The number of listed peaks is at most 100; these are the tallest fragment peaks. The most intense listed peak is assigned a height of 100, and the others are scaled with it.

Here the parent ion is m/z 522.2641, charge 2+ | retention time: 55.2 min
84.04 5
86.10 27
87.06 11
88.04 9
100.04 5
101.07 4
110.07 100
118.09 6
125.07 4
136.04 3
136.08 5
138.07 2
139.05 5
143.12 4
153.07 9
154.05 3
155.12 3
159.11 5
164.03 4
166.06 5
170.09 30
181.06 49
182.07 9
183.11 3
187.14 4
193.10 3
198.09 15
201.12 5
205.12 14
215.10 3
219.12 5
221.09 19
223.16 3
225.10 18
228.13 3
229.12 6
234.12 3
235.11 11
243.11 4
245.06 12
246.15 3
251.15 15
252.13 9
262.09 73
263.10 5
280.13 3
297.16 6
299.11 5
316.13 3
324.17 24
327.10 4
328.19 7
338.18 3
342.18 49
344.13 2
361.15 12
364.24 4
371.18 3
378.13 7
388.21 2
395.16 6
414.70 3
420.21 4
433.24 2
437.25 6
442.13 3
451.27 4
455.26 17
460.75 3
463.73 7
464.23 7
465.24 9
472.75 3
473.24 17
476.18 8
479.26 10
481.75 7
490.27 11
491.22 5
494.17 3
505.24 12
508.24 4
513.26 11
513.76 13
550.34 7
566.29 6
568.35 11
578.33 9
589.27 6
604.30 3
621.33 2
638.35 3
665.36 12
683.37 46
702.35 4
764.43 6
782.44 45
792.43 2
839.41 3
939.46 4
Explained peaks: 118.09: y1; 205.12: y2; 342.18: y3; 455.26: y4; 228.13: y4^2+; 568.35: y5; 683.37: y6; 782.44: y7; 465.24: y8^2+; 262.09: b2; 361.15: b3; 476.18: b4; 589.27: b5; 702.35: b6; 839.41: b7; 420.21: b7^2+; 463.73: b8^2+; 324.17: y3-H2O; 437.25: y4-H2O; 550.34: y5-H2O; 665.36: y6-H2O; 764.43: y7-H2O; 433.24: y8-CH4SO^2+; 198.09: b2-CH4SO; 245.06: b2-NH3; 297.16: b3-CH4SO; 344.13: b3-NH3; 638.35: b6-CH4SO; 87.06: a1; 490.27: precursor-CH4SO^2+; 513.26: precursor-H2O^2+; 513.76: precursor-NH3^2+; 201.12: int DI-CO; 215.10: int VD; 223.16: int IH-CO; 225.10: int HS; 229.12: int DI; 251.15: int IH; 328.19: int VDI; 338.18: int IHS; 364.24: int IIH; 451.27: int IIHS; 479.26: int DIIH; 86.10: imm. L/I; 88.04: imm. D; 110.07: imm. H; 464.23: b8^2+ 13C
First choice: NM(+15.99)VDIIHSV
Reliability: firm
Alternatives: none
Theoretical neutral mass: 1042.5117 Da; Error: +1.8 ppm; Explained intensity: 66%; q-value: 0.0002; Neutral mass: 1042.514 Da

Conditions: Sample species: Homo sapiens. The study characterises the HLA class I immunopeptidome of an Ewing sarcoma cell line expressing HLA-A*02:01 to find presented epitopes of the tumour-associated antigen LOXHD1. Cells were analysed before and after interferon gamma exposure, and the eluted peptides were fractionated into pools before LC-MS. Experimental condition: run type: fraction series; strain: SK-N-MC expressing HLA-A*02:01; material: cells; health: Ewing sarcoma; treatment: interferon gamma; dose: 100 IU/mL; time: 24 h; extract: HLA class I peptides (bb7.2 immunoprecipitation); fraction: 4. Note that the peptides were measured with no protease digestion. Instrument and fragmentation method: Orbitrap Fusion, HCD.